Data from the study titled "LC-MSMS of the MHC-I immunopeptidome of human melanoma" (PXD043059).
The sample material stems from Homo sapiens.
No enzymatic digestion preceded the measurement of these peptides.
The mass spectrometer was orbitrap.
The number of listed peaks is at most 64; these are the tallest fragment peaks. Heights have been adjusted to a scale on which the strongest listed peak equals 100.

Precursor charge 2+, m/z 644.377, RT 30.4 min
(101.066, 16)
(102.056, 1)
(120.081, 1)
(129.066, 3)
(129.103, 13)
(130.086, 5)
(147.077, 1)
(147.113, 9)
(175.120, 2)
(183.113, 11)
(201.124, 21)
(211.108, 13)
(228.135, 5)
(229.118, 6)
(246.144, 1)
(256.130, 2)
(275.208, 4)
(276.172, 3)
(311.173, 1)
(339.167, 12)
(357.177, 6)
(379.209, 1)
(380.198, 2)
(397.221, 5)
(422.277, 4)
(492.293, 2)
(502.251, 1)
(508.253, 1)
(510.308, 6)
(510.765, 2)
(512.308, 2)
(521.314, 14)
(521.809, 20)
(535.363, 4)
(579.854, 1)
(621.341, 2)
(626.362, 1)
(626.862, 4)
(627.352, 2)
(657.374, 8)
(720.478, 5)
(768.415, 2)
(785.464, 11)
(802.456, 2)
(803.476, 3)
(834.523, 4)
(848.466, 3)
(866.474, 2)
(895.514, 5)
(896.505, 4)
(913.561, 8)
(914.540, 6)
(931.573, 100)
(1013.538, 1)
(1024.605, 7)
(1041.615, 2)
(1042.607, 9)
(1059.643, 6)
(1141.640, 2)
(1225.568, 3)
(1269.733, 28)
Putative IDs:
- EVQPNGKIFKK: 99%
Modified residues: none
Matched intensity: 65%
Protein match: Fatty acid CoA ligase Acsl3 (ACSL3, O95573)
Organism: Homo sapiens
Order not fixed by the main ion series: G6-K7
Assigned peaks:
(101.066, 16) <?>
(102.056, 1) <a1>
(120.081, 1) <Imm-F>
(129.066, 3) <?>
(129.103, 13) <y1-H2O>
(130.086, 5) <y1-NH3>
(147.077, 1) <?>
(147.113, 9) <y1>
(175.120, 2) <?>
(183.113, 11) <?>
(201.124, 21) <a2>
(211.108, 13) <b2-H2O>
(228.135, 5) <int VQ>
(229.118, 6) <b2>
(246.144, 1) <?>
(256.130, 2) <?>
(275.208, 4) <y2>
(276.172, 3) <int FK>
(311.173, 1) <?>
(339.167, 12) <b3-H2O>
(357.177, 6) <b3>
(379.209, 1) <?>
(380.198, 2) <?>
(397.221, 5) <int PNGK>
(422.277, 4) <y3>
(492.293, 2) <?>
(502.251, 1) <?>
(508.253, 1) <?>
(510.308, 6) <int PNGKI>
(510.765, 2) <?>
(512.308, 2) <?>
(521.314, 14) <?>
(521.809, 20) <y9-NH3^2>
(535.363, 4) <y4>
(579.854, 1) <y10^2>
(621.341, 2) <?>
(626.362, 1) <?>
(626.862, 4) <?>
(627.352, 2) <?>
(657.374, 8) <int PNGKIF>
(720.478, 5) <y6>
(768.415, 2) <?>
(785.464, 11) <?>
(802.456, 2) <?>
(803.476, 3) <?>
(834.523, 4) <y7>
(848.466, 3) <b8-H2O>
(866.474, 2) <b8>
(895.514, 5) <?>
(896.505, 4) <?>
(913.561, 8) <?>
(914.540, 6) <y8-NH3>
(931.573, 100) <y8>
(1013.538, 1) <b9>
(1024.605, 7) <?>
(1041.615, 2) <?>
(1042.607, 9) <y9-NH3>
(1059.643, 6) <?>
(1141.640, 2) <b10>
(1225.568, 3) <?>
(1269.733, 28) <?>